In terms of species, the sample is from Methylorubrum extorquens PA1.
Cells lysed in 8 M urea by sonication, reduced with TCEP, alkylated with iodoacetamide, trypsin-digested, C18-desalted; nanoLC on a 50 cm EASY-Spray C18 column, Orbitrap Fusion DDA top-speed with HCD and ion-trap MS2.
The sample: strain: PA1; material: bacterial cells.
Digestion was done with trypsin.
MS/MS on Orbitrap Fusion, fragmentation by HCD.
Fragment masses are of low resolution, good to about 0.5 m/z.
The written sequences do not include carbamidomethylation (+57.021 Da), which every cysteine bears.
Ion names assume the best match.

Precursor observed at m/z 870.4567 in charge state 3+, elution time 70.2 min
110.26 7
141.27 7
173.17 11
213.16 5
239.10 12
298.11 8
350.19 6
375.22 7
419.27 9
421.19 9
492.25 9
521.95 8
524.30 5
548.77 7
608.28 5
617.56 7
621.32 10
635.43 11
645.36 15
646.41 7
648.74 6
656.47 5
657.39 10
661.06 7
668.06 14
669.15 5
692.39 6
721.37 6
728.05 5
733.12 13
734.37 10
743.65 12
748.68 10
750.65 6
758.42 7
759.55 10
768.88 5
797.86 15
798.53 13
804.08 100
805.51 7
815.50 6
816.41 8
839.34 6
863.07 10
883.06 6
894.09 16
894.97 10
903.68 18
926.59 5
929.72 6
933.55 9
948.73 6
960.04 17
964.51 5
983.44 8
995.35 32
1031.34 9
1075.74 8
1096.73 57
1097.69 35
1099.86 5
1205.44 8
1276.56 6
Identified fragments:
m/z 419.27: y3+ +LMR
m/z 645.36: y5+ +PE
m/z 815.50: y7+ +AV
m/z 1096.73: y10+ +PAI
m/z 617.56: y11++ +H
m/z 668.06: y12++ +T
m/z 995.35: y18++
m/z 733.12: y20+++ +HA
m/z 1205.44: y22++ +PD
m/z 804.08: y22+++
m/z 298.11: b3+ +SLP
m/z 621.32: b6+ +DHA
m/z 692.39: b7+ +A
m/z 805.51: b8+ +I
m/z 798.53: y7-NH3+
m/z 894.09: y16-H2O++
m/z 748.68: b14-H2O++
m/z 173.17: a2+
m/z 933.55: b9+ or b18++
m/z 110.26: imm H
m/z 646.41: y5+ isotope
m/z 1097.69: y10+ isotope
Candidates:
- SLPDHAAIQLNDTHPAIAVPELMR [confident]
Calculated monoisotopic mass: 2608.3432 Da
Error: +2.0 ppm
Cleavages seen: 12 of 23
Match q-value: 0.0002
Measured neutral mass: 2608.348 Da
Residues the ladder does not order: S1-L2, H5-A6, Q9-D12, P15-I17, A18-V19, P20-E21, L22-R24